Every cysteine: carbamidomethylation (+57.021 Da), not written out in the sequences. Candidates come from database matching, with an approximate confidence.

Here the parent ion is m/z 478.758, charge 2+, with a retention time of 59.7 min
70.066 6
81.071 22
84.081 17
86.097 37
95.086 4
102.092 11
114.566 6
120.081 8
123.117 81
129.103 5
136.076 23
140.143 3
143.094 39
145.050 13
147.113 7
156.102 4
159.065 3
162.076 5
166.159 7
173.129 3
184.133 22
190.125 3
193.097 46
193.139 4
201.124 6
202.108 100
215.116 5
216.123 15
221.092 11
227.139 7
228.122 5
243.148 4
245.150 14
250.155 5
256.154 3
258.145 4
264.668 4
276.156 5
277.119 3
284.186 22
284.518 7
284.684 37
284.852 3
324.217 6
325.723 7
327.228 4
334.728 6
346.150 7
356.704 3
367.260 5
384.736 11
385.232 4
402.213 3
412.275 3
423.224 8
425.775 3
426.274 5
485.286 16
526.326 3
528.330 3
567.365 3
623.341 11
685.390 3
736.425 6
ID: GYISIFEK, probability 99%
PTMs: none
Molecular formula: C46H69N9O13
Calculated mass: 955.5015 Da
Explained intensity: 25%
Bond coverage: 5 of 7
Protein's organism: Ectocarpus siliculosus
Precursor neutral mass: 955.501 Da
Residues the ladder does not order: G1-Y2, S4-I5
Peak identities:
ion	m/z
immonium K-NH3	84.081
immonium L/I	86.097
immonium F	120.081
y1-H2O	129.103
immonium Y	136.076
y1	147.113
a2	193.097
b2	221.092
y2-H2O	258.145
y2	276.156
y3	423.224
y5	623.341
y6	736.425

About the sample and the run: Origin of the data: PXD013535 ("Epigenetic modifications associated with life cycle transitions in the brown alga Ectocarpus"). Sample organism: Ectocarpus siliculosus. Sample conditions: strain: Ec32; material: histones from isolated nuclei; extract: acid-extracted histones, SDS-PAGE gel band, protease digest. enzyme=trypsin. Spectra from Q Exactive HF-X, fragmentation method HCD.